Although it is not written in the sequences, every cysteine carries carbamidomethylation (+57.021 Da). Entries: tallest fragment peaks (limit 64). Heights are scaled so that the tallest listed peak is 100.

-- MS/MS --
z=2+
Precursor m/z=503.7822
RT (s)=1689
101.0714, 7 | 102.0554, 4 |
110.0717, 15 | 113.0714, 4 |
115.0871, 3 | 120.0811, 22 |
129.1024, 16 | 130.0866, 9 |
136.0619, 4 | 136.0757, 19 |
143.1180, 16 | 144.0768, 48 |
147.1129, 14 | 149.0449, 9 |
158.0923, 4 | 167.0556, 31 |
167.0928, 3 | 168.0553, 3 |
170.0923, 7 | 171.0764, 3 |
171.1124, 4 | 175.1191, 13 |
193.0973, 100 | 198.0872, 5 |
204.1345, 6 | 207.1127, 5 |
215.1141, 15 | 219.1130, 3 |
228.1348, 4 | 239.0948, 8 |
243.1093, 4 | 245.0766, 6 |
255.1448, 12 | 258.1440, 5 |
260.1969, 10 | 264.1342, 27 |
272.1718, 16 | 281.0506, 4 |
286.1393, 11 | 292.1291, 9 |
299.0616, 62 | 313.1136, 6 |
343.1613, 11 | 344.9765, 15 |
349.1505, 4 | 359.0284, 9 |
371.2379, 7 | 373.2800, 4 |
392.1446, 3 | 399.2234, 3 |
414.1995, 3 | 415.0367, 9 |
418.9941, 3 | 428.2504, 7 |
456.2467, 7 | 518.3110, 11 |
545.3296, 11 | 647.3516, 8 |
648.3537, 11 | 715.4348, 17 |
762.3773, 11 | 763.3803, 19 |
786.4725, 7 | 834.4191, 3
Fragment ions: no assignments
Candidate sequences: unknown
Neutral mass: 1005.550 Da

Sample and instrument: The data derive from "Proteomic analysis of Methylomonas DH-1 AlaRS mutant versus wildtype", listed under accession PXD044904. The sample was taken from Methylomonas sp. Digestion of the proteins employed trypsin. Acquisition details: instrument Q Exactive Plus, fragmentation HCD.